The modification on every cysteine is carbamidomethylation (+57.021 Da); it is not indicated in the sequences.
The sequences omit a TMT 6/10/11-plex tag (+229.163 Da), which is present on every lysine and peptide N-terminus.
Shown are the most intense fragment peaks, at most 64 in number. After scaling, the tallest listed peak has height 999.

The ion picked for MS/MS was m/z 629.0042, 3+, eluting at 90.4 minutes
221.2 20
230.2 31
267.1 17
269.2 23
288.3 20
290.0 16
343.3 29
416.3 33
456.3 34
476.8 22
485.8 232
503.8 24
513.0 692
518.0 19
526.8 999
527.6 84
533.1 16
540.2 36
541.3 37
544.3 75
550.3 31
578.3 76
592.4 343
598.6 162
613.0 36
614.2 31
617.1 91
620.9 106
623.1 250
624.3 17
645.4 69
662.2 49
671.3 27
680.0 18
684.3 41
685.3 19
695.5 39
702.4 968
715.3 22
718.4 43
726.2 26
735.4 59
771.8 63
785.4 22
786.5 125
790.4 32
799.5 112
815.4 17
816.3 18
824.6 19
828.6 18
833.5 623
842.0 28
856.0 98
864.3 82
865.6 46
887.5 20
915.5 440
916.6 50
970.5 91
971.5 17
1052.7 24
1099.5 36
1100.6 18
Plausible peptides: {"ILGICEHMGTQQLR": 0.99}
Theoretical neutral mass: 1883.9913 Da
Mass error: -0.3 ppm
Intensity explained: 73%
Backbone bonds with an ion: 11 of 13
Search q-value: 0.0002
Source protein: Ion-transporting P-type ATPase (PAPYR_761, A0ABQ8UUE7)
Location: 558-571
Taxon: Paratrimastix pyriformis
Residues whose order the peaks leave open: G3-C5
Identified fragments:
221.2 20 unassigned
230.2 31 unassigned
267.1 17 unassigned
269.2 23 unassigned
288.3 20 y2+
290.0 16 unassigned
343.3 29 b1+
416.3 33 y3+
456.3 34 b2+
476.8 22 unassigned
485.8 232 y8++
503.8 24 unassigned
513.0 692 unassigned
518.0 19 unassigned
526.8 999 b7++
527.6 84 unassigned
533.1 16 unassigned
540.2 36 unassigned
541.3 37 y9-H2O++
544.3 75 y4+
550.3 31 y9++
578.3 76 unassigned
592.4 343 b8++
598.6 162 unassigned
613.0 36 unassigned
614.2 31 unassigned
617.1 91 unassigned
620.9 106 b9++
623.1 250 prec-H2O+++
624.3 17 unassigned
645.4 69 y5+
662.2 49 unassigned
671.3 27 b10++
680.0 18 unassigned
684.3 41 y6-H2O+
685.3 19 y6-H2O+ M+1
695.5 39 unassigned
702.4 968 y6+
715.3 22 y12++
718.4 43 unassigned
726.2 26 unassigned
735.4 59 b11++
771.8 63 y13++
785.4 22 unassigned
786.5 125 b5+
790.4 32 b12-H2O++
799.5 112 b12++
815.4 17 unassigned
816.3 18 unassigned
824.6 19 unassigned
828.6 18 unassigned
833.5 623 y7+
842.0 28 unassigned
856.0 98 b13++
864.3 82 unassigned
865.6 46 unassigned
887.5 20 unassigned
915.5 440 b6+
916.6 50 b6+ M+1
970.5 91 y8+
971.5 17 y8+ M+1
1052.7 24 b7+
1099.5 36 y9+
1100.6 18 y9+ M+1

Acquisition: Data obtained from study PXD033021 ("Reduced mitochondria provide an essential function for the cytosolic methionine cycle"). Source organism: Paratrimastix pyriformis. Sample conditions: material: cells; tmt channels: differential centrifugation subcellular fractions (LOPIT). Proteins were subjected to digestion with trypsin. Fragment spectra were generated by CID and measured on Orbitrap Fusion. Low-resolution MS/MS; allow 0.5 m/z on fragment masses.